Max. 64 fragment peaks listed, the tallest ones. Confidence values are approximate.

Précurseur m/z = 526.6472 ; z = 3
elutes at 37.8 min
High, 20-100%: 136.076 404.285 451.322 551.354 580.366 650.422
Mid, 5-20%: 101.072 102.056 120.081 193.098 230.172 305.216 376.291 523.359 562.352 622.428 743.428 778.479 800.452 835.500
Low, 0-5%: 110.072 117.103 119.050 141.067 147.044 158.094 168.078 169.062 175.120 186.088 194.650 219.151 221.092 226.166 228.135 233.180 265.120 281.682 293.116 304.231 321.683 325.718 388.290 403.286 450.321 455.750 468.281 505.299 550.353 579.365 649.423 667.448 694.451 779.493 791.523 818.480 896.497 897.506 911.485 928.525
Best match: [TMTpro]-VFVQGYEK[TMTpro] [high]
Modified residues: a TMTpro tag on the N-terminus and a TMTpro tag on K8
Precursor mass error: +5.5 ppm
Cleavages seen: 7 of 7
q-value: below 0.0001
Source protein: Tyrosine--tRNA ligase, cytoplasmic (Yars1, Q91WQ3)
Precursor neutral mass: 1576.920 Da
Fragment assignments: y1 at 451.322, y1(2+) at 226.166, y2 at 580.366, y3 at 743.428, y4 at 800.452, b1 at 404.285, b2 at 551.354, b3 at 650.422, b4 at 778.479, b5 at 835.500, y2-H2O at 562.352, y2-H2O(2+) at 281.682, y5-NH3 at 911.485, y5-H2O(2+) at 455.750, b5-NH3 at 818.480, a1 at 376.291, a2 at 523.359, a3 at 622.428, int(QG-CO) at 158.094, int(QG) at 186.088, int(GY-CO) at 193.098, int(GY) at 221.092, int(VQ) at 228.135, int(YE-CO) at 265.120, int(YE) at 293.116, Imm-Q at 101.072, Imm-E at 102.056, Imm-F at 120.081, Imm-Y at 136.076, whole tag at 305.216

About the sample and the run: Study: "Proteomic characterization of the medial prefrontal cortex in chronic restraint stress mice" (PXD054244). The sample material stems from Mus musculus. Sample details: material: medial prefrontal cortex. The protein sample was treated with trypsin for digestion. Spectra were acquired on Orbitrap Fusion Lumos.